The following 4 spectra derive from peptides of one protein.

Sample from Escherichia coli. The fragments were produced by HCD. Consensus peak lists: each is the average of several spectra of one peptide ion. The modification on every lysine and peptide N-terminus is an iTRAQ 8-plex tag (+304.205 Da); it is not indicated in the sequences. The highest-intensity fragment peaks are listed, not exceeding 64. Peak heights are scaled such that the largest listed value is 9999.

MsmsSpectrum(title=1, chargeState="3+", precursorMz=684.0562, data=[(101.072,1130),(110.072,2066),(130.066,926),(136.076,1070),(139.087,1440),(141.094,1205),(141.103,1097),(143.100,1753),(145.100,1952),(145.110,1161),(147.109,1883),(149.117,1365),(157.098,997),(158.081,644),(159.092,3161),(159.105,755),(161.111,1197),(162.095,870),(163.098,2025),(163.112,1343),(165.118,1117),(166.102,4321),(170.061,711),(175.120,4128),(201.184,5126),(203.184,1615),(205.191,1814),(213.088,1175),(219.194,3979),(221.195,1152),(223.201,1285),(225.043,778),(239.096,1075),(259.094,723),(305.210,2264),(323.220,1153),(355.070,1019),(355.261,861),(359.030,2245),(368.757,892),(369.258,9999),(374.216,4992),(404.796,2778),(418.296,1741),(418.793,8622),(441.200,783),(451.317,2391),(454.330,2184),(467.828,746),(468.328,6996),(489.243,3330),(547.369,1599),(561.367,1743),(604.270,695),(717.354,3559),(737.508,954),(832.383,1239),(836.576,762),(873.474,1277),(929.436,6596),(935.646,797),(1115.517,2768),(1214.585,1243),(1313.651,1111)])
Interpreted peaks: 101.07 immonium Q, 159.09 immonium W, 175.12 y1, 213.09 PD internal, 305.21 whole tag, 369.26 b1++, 374.22 y3, 418.79 b2++, 441.20 PDLD internal, 468.33 b3++, 489.24 y4, 561.37 b4++, 604.27 y5, 717.35 y6, 737.51 b1, 832.38 y7, 836.58 b2, 929.44 y8, 935.65 b3, 1115.52 y9, 1214.59 y10, 1313.65 y11
Possible sequences:
* KVVWPDLDDAQR, probability 99%

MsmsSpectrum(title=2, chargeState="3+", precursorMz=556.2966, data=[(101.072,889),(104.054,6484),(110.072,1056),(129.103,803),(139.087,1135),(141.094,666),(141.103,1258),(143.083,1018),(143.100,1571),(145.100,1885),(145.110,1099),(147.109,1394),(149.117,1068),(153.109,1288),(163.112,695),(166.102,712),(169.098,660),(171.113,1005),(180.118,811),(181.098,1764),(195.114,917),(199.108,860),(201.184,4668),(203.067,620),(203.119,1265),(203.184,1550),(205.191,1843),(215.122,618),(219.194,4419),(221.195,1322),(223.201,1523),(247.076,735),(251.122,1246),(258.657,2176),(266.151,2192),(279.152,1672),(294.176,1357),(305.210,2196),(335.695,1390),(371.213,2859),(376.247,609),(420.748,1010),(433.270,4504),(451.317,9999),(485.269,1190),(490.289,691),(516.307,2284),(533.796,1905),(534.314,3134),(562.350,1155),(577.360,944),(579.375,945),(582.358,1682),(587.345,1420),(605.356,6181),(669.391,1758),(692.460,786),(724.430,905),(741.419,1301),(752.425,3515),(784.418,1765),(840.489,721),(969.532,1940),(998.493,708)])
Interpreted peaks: 101.07 immonium Q, 104.05 immonium M, 305.21 whole tag, 433.27 b1, 451.32 y1, 516.31 b2-H2O, 534.31 b2, 577.36 a3, 582.36 y2, 587.35 b3-H2O, 605.36 b3, 669.39 y3, 724.43 a4, 752.43 b4, 784.42 y4, 998.49 b6
Possible sequences:
* QTAFMDSMK, probability 99%

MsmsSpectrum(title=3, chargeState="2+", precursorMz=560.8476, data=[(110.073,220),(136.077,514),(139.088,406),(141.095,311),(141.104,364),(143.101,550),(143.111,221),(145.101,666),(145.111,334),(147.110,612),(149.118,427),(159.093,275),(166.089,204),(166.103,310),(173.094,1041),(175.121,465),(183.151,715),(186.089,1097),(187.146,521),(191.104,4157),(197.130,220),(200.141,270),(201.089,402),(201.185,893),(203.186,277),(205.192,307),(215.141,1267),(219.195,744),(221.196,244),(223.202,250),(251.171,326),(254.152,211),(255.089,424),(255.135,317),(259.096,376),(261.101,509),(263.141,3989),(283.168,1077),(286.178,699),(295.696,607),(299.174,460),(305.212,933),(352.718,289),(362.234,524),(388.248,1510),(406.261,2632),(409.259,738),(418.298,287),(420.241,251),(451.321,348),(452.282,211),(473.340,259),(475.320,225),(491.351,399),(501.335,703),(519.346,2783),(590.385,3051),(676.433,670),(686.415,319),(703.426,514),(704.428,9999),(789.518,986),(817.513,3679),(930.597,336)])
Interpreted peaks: 173.09 y2-H2O, 186.09 AN internal, 187.15 LT-CO internal, 191.10 y2, 197.13 LT-H2O internal, 215.14 LT internal, 286.18 y3-H2O, 299.17 IAN internal, 305.21 whole tag, 406.26 b1, 491.35 a2, 501.34 b2-H2O, 519.35 b2, 590.39 b3, 676.43 a4, 686.42 b4-H2O, 704.43 b4, 789.52 a5, 817.51 b5, 930.60 b6
Possible sequences:
* TIANLLTA, probability 99%

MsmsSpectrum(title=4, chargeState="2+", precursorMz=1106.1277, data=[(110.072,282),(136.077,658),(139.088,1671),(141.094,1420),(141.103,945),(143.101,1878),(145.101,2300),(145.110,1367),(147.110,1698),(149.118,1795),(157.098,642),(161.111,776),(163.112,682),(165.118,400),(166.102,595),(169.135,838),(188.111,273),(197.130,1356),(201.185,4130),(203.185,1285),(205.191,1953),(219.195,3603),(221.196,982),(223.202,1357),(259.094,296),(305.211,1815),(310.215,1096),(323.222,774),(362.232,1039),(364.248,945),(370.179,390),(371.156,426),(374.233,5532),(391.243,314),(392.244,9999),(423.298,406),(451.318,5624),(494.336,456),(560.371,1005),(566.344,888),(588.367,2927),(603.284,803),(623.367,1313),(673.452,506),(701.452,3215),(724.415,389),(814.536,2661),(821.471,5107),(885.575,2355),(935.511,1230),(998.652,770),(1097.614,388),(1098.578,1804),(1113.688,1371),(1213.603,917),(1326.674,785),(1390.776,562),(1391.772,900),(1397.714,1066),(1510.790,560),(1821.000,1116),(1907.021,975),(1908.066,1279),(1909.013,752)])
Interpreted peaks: 136.08 immonium Y, 169.14 PV-CO internal, 197.13 PV internal, 305.21 whole tag, 310.22 PVL internal, 364.25 a1, 370.18 NPTG internal, 371.16 PTGD internal, 392.24 b1, 423.30 PVLL internal, 451.32 y1, 494.34 PVLLA internal, 560.37 a3, 566.34 y2, 588.37 b3, 623.37 y3, 673.45 a4, 701.45 b4, 724.42 y4, 814.54 b5, 821.47 y5, 885.58 b6, 935.51 y6, 998.65 b7, 1097.61 p-NH3++, 1098.58 y7, 1113.69 b8, 1213.60 y8, 1326.67 y9, 1390.78 b10, 1391.77 b10 isotope, 1397.71 y10, 1510.79 y11
Possible sequences:
* SPVLLALDYNPTGDK, probability 99%

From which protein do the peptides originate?
Peptidase B (pepB, P37095).

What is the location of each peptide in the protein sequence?
KVVWPDLDDAQR (86-97), SPVLLALDYNPTGDK (170-184), QTAFMDSMK (208-216), TIANLLTA (420-427).

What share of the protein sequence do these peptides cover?
Residues covered: 44; residues in the protein: 427; coverage: 10%.